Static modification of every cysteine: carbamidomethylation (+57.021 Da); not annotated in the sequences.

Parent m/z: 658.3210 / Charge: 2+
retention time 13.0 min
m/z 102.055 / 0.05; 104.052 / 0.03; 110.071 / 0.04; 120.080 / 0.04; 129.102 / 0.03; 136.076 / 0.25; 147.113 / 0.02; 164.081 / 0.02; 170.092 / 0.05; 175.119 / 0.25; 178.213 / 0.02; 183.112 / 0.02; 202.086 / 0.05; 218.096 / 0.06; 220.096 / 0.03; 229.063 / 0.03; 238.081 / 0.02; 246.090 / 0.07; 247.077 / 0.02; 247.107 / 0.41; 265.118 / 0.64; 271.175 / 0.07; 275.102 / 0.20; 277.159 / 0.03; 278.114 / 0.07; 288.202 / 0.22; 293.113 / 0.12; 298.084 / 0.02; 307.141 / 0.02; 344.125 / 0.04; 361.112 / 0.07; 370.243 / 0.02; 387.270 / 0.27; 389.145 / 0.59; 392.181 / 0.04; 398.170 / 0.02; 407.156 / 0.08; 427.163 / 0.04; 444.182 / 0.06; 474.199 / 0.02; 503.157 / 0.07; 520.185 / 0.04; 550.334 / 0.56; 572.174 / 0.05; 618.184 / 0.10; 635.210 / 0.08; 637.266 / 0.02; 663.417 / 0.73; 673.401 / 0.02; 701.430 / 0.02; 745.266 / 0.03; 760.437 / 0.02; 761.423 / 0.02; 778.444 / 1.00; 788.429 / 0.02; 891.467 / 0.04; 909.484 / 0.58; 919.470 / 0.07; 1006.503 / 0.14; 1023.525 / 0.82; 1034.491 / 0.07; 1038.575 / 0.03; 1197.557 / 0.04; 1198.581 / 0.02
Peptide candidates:
1) EYNMDLYVLR (confident, 99%)
PTMs: none; Chemical formula: C59H90N14O18S; Monoisotopic mass: 1314.6278 Da; Matched intensity: 81%; Cleavages seen: 8 of 9; Order taken from the database: E1-Y2
Explained peaks: a1 102.055, M immonium 104.052, Y immonium 136.076, y1 175.119, int(NM-28) 218.096, int(NM) 246.090, a2 265.118, y2-17 271.175, b2-18 275.102, int(YN) 278.114, y2 288.202, b2 293.113, y3-17 370.243, y3 387.270, b3-18 389.145, int(DLY) 392.181, b3 407.156, int(NMDL) 474.199, b4-18 520.185, y4 550.334, b5-18 635.210, y5 663.417, y6-18 760.437, y6-17 761.423, y6 778.444, y7-18 891.467, y7 909.484, y8-17 1006.503, y8 1023.525

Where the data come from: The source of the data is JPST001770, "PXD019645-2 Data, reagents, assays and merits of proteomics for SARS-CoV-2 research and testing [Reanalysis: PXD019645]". Proteolysis was carried out with trypsin. Spectrometer: Orbitrap Fusion Lumos.